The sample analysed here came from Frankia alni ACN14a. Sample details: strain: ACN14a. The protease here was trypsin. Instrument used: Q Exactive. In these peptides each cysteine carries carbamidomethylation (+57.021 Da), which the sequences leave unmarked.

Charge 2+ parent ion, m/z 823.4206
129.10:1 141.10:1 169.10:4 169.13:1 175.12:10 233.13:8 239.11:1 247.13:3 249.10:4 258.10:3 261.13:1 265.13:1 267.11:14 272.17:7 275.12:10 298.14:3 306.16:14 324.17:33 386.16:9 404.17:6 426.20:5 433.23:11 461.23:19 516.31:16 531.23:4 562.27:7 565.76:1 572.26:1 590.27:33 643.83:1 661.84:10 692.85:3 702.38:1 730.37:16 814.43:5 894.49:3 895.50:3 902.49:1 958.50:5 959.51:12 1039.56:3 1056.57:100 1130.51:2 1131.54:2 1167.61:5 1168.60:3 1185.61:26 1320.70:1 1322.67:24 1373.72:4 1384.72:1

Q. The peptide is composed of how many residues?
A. Residues: 15.

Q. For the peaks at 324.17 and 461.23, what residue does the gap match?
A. It works out to 137.06, which fits histidine (H) (residue mass 137.06).

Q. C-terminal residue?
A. The residue is arginine (R).

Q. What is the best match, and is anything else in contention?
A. SVHHEPGSLADIVER
Assignment confidence: 0.99

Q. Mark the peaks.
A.
175.12  y1
516.31  y4
702.38  y6
902.49  y8
959.51  y9
1056.57  y10
1185.61  y11
1322.67  y12
661.84  y12²⁺
730.37  y13²⁺
324.17  b3
461.23  b4
590.27  b5
1130.51  b11
565.76  b11²⁺
1168.60  y11-NH3
169.10  b2-H2O
306.16  b3-H2O
572.26  b5-H2O
433.23  a4
562.27  a5
239.11  int. HE-CO
247.13  int. HH-CO
249.10  int. HE-H2O
267.11  int. HE
275.12  int. HH
386.16  int. HHE-H2O
404.17  int. HHE